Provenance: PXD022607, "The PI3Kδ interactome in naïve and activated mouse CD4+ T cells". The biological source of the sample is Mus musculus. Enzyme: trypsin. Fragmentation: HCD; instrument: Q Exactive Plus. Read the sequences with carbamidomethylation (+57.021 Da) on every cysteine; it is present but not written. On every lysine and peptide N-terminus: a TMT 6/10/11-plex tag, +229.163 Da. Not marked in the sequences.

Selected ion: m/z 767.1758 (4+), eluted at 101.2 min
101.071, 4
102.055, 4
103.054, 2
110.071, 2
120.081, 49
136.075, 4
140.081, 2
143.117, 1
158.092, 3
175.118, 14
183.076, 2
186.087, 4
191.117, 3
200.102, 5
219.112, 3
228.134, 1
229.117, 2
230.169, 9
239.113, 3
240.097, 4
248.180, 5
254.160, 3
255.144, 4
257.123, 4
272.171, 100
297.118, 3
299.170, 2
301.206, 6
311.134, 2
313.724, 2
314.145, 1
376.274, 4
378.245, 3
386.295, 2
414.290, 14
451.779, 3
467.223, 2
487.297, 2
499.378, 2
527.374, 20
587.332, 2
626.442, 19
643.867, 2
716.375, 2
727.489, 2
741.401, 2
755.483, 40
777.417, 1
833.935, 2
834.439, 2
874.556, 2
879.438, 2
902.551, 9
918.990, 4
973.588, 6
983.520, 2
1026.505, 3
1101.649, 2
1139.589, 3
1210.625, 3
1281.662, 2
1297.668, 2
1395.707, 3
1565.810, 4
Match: AIIVEFAQQGLNAALFYENKDPR 99%
PTMs: only the fixed ones; Theoretical neutral mass: 3064.6752 Da; Precursor mass error: -0.3 ppm; Protein: Eukaryotic translation initiation factor 5B (Eif5b, Q05D44); Species: Mus musculus; Neutral mass: 3064.674 Da; Order not shown by the fragments: G10-L11, N12-A13, A14-L15, F16-D21
Marked peaks: immonium Q at 101.071, immonium E at 102.055, immonium F at 120.081, immonium Y at 136.075, y1-NH3 at 158.092, y1 at 175.118, int. QG at 186.087, int. FA-CO at 191.117, int. AQ at 200.102, int. FA at 219.112, int. LN at 228.134, int. VE at 229.117, tag ion at 230.169, y2-H2O at 254.160, y2-NH3 at 255.144, int. QQ at 257.123, y2 at 272.171, int. QGL at 299.170, b1 at 301.206, int. QQG at 314.145, a2 at 386.295, b2 at 414.290, a3 at 499.378, b3 at 527.374, int. NKD at 587.332, b4 at 626.442, int. ENKD at 716.375, a5 at 727.489, y10(2+) at 741.401, b5 at 755.483, y12(2+) at 833.935, y12(2+)+i at 834.439, a6 at 874.556, b6 at 902.551, y14(2+) at 918.990, b7 at 973.588, b8 at 1101.649, y8 at 1297.668